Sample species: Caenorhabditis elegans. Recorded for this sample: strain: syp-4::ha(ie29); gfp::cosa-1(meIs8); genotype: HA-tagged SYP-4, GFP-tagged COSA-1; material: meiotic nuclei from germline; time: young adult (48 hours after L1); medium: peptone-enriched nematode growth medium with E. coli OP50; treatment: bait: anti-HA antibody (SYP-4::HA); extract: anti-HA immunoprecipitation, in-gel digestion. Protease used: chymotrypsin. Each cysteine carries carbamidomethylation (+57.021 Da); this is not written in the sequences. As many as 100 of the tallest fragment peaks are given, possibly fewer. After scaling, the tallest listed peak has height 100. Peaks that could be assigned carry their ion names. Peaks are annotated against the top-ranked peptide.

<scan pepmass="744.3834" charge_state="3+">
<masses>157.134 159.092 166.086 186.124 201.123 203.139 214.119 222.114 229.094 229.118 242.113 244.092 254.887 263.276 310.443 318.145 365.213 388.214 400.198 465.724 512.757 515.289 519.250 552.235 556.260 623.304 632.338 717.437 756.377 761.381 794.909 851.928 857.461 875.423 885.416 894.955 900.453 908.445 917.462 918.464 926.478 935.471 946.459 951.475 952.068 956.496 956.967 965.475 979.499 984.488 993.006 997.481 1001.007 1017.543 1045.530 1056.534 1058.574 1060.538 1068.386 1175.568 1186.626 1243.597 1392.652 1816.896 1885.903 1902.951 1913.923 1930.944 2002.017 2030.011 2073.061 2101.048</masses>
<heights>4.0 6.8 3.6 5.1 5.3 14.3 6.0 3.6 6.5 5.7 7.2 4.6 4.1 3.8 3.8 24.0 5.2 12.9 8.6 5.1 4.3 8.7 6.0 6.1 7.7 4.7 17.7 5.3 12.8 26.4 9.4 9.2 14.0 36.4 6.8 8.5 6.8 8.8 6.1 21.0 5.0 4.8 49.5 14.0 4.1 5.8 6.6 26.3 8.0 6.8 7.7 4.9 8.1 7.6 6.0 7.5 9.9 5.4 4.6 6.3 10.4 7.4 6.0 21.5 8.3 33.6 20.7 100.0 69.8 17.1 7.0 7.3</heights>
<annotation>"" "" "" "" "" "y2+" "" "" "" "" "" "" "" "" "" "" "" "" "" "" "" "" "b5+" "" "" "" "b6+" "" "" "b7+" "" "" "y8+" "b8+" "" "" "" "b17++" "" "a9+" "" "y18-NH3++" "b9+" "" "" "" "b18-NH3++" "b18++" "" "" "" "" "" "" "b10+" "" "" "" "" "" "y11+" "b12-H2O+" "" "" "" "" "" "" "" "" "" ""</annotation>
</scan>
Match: TRSSSIENAVESIGRNNNVAL - near certain
Modifications: none | Calculated monoisotopic mass: 2230.1302 Da | Mass error: -0.8 ppm | Share of listed intensity explained: 29% | Bonds covered: 10 of 20 | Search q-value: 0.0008 | Source protein: Probable isocitrate dehydrogenase [NAD] subunit beta, mitochondrial (idhb-1, Q93353) | Taxon: Caenorhabditis elegans | Precursor neutral mass: 2230.128 Da